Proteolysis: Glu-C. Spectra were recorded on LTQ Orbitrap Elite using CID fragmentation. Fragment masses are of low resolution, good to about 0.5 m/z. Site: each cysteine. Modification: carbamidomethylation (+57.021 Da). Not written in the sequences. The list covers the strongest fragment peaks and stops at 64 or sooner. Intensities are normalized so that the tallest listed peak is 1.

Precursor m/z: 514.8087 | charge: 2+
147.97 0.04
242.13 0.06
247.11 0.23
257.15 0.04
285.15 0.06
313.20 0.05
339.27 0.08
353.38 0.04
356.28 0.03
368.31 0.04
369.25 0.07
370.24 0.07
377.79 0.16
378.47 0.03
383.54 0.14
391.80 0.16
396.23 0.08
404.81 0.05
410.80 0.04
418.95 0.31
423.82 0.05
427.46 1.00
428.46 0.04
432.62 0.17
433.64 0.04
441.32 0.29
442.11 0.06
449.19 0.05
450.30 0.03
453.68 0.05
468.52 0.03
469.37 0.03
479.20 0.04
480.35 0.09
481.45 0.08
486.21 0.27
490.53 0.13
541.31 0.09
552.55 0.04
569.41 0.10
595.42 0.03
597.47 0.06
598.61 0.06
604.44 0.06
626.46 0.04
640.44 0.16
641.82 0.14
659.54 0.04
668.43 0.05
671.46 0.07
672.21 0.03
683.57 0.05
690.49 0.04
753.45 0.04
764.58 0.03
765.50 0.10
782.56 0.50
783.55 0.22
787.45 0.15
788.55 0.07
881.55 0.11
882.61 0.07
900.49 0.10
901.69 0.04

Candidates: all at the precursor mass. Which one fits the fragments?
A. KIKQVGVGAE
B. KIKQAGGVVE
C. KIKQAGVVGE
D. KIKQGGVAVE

B
A count of matched b and y ions gives 12 for A, 16 for B, 12 for C and 13 for D.

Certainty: 0.99
Fragment matches: 782.56 = b8 | 441.32 = b9(2+) | 247.11 = y2 | 783.55 = b8+i | 391.80 = b8(2+) | 787.45 = y8 | 881.55 = b9 | 765.50 = b8-NH3 | 569.41 = b5 | 900.49 = y9 | 480.35 = b4-H2O | 788.55 = y8+i | 370.24 = b3 | 242.13 = b2 | 683.57 = b7 | 901.69 = y9+i | 626.46 = b6 | 353.38 = b3-NH3 | 147.97 = y1 | 764.58 = b8-H2O